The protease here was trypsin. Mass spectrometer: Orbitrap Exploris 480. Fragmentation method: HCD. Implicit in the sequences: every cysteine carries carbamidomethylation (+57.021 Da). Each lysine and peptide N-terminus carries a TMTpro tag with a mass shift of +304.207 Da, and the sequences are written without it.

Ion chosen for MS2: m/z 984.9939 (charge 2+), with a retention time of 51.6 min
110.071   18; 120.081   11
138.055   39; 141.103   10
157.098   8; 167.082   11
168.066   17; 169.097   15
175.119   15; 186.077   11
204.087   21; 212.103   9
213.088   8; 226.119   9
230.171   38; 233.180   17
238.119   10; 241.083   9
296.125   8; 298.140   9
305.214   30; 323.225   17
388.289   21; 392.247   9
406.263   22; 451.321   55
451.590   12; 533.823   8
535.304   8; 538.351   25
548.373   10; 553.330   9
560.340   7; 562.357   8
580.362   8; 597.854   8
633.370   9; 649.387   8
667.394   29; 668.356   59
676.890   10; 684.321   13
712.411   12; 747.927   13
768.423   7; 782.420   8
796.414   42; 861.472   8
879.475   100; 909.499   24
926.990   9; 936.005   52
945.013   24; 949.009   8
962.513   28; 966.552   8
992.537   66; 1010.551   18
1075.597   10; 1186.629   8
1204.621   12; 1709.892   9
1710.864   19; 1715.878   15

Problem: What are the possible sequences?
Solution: TFDQLT[Phospho]PDESK 99%

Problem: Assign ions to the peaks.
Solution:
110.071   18 ?; 120.081   11 F immonium
138.055   39 ?; 141.103   10 ?
157.098   8 ?; 167.082   11 ?
168.066   17 ?; 169.097   15 ?
175.119   15 ?; 186.077   11 ?
204.087   21 ?; 212.103   9 ?
213.088   8 int PD; 226.119   9 ?
230.171   38 ?; 233.180   17 ?
238.119   10 ?; 241.083   9 ?
296.125   8 ?; 298.140   9 ?
305.214   30 tag ion; 323.225   17 ?
388.289   21 ?; 392.247   9 ?
406.263   22 b1; 451.321   55 y1
451.590   12 ?; 533.823   8 ?
535.304   8 ?; 538.351   25 y2
548.373   10 ?; 553.330   9 b2
560.340   7 ?; 562.357   8 ?
580.362   8 ?; 597.854   8 ?
633.370   9 ?; 649.387   8 y3-H2O
667.394   29 y3; 668.356   59 b3
676.890   10 ?; 684.321   13 ?
712.411   12 ?; 747.927   13 ?
768.423   7 a4; 782.420   8 y4
796.414   42 b4; 861.472   8 ?
879.475   100 y5; 909.499   24 b5
926.990   9 ?; 936.005   52 prec-H3PO4 2+
945.013   24 ?; 949.009   8 ?
962.513   28 y6-H3PO4; 966.552   8 ?
992.537   66 b6-H3PO4; 1010.551   18 ?
1075.597   10 y7-H3PO4; 1186.629   8 ?
1204.621   12 b8-H3PO4; 1709.892   9 ?
1710.864   19 ?; 1715.878   15 ?

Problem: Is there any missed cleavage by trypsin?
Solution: Missed cleavages: none.

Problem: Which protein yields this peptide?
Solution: Reticulocalbin-1 (RCN1, Q15293), residues 71 to 81.